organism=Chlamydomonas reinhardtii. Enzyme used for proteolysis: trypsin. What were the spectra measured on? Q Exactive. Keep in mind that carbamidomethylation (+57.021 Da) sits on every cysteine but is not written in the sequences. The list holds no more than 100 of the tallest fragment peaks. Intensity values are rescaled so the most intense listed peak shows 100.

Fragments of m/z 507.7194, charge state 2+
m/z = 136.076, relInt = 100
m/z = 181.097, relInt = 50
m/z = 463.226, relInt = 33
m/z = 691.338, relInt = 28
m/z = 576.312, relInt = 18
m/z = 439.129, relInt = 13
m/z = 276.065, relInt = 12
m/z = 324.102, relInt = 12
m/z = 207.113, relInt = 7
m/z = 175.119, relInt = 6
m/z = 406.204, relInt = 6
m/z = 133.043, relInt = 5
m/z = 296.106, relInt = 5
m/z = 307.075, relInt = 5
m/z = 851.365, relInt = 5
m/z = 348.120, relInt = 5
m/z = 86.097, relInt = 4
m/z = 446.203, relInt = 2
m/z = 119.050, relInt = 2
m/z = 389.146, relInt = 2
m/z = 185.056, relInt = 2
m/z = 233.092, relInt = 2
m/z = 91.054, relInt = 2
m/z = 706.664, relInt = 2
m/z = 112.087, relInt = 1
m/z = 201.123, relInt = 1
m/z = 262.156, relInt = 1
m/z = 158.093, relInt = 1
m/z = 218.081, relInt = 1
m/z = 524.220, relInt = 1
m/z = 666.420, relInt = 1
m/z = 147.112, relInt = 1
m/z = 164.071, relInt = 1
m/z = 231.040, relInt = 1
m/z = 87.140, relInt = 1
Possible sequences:
#1 YCDIGGSSR (0.99)
PTMs: only the fixed ones | Chemical formula: C40H63N13O16S | Calculated monoisotopic mass: 1013.4236 Da | Intensity explained: 75% | Bond coverage: 6 of 8 | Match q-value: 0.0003 | Measured neutral mass: 1013.424 Da | Order taken from the database: G6-S8
Fragment matches: 175.119 (y1), 406.204 (y4), 463.226 (y5), 576.312 (y6), 691.338 (y7), 851.365 (y8), 324.102 (b2), 439.129 (b3), 158.093 (y1-17), 446.203 (y5-17), 296.106 (a2), 276.065 (int CD), 389.146 (int CDI), 86.097 (immonium L/I), 112.087 (immonium R-17), 133.043 (immonium C(cam)), 136.076 (immonium Y)